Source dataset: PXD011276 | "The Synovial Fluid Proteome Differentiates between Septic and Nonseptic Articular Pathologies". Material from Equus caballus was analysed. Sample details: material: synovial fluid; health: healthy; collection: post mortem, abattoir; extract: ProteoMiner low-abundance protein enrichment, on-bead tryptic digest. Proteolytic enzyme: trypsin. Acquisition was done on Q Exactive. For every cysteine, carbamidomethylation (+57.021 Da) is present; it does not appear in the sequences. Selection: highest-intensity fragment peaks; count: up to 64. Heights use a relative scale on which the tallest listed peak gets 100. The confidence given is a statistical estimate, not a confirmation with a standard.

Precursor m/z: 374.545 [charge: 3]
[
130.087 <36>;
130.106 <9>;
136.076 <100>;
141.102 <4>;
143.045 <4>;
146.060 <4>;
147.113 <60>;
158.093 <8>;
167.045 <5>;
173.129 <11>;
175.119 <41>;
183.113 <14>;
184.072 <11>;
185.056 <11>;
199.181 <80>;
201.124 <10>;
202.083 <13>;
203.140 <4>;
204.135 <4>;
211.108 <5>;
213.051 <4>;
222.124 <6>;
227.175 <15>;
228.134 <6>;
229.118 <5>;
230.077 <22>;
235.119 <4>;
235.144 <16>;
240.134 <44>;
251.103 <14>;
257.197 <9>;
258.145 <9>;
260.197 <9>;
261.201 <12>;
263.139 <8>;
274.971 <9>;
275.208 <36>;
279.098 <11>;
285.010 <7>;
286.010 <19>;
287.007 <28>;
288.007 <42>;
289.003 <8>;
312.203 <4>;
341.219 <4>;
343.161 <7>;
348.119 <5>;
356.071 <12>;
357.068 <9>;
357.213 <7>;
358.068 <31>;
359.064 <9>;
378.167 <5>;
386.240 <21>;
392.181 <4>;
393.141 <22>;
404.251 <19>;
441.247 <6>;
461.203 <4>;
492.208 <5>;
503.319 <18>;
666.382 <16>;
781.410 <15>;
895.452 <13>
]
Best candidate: LINDYVEKK
Confidence: 99%
Theoretical neutral mass: 1120.6128 Da | Matched intensity: 65% | Cleavages seen: 7 of 8 | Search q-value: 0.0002 | Protein: Serpin family A member 3 (SERPINA3, F6ZLR1) | Residues: 229-237 | Taxon: Equus caballus | Order not shown by the fragments: none
Fragment assignments: 147.113 = y1+; 275.208 = y2+; 404.251 = y3+; 503.319 = y4+; 666.382 = y5+; 781.410 = y6+; 895.452 = y7+; 227.175 = b2+; 341.219 = b3+; 130.087 = y1-NH3+; 257.197 = y2-H2O+; 386.240 = y3-H2O+; 199.181 = a2+; 201.124 = int VE-CO; 202.083 = int ND-CO; 211.108 = int VE-H2O; 228.134 = int IN; 229.118 = int VE; 230.077 = int ND; 235.144 = int YV-CO; 240.134 = int EK-H2O; 251.103 = int DY-CO; 258.145 = int EK; 263.139 = int YV; 279.098 = int DY; 343.161 = int IND; 357.213 = int VEK; 378.167 = int DYV; 392.181 = int YVE; 393.141 = int NDY; 492.208 = int NDYV; 136.076 = imm(Y)